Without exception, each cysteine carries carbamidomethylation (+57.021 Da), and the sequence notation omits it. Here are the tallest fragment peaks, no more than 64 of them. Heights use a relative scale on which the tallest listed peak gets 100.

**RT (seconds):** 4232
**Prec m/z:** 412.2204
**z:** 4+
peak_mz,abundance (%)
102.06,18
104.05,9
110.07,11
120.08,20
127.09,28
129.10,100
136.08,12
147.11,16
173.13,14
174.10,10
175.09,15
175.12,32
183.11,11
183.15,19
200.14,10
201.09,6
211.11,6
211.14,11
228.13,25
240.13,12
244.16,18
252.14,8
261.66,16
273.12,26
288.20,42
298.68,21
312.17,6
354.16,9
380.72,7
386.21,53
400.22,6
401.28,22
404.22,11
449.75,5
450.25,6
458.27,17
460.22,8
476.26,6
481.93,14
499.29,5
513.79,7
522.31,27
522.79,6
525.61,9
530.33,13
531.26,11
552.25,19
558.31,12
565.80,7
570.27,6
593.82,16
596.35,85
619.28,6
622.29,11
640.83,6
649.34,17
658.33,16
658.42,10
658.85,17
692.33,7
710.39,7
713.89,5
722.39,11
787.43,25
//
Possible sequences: {"AMKEAAEKEQELLR": "99%"}
Modified residues: none; Molecular formula: C69H120N20O24S; Precursor mass error: +1.2 ppm; Intensity explained: 31%; Bond coverage: 11 of 13; Protein match: Guanylate-binding protein 4 (GBP4, Q96PP9); Position in protein: 508-521; Protein's organism: Homo sapiens; Measured neutral mass: 1644.852 Da
Annotation: 102.06 Imm-E, 104.05 Imm-M, 175.09 a2, 175.12 y1, 288.20 y2, 400.22 int(KEAA), 401.28 y3, 449.75 y7-NH3++, 458.27 y7++, 460.22 b4, 481.93 y12+++, 513.79 y8-H2O++, 522.79 y8++, 525.61 y13+++, 530.33 y4, 531.26 b5, 558.31 y9++, 593.82 y10++, 649.34 y11-H2O++, 713.89 y12-NH3++, 722.39 y12++, 787.43 y6

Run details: Sample origin: Homo sapiens. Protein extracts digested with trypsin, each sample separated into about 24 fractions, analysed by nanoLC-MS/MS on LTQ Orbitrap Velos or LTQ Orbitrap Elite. The digest was prepared with trypsin. The method of fragmentation was HCD.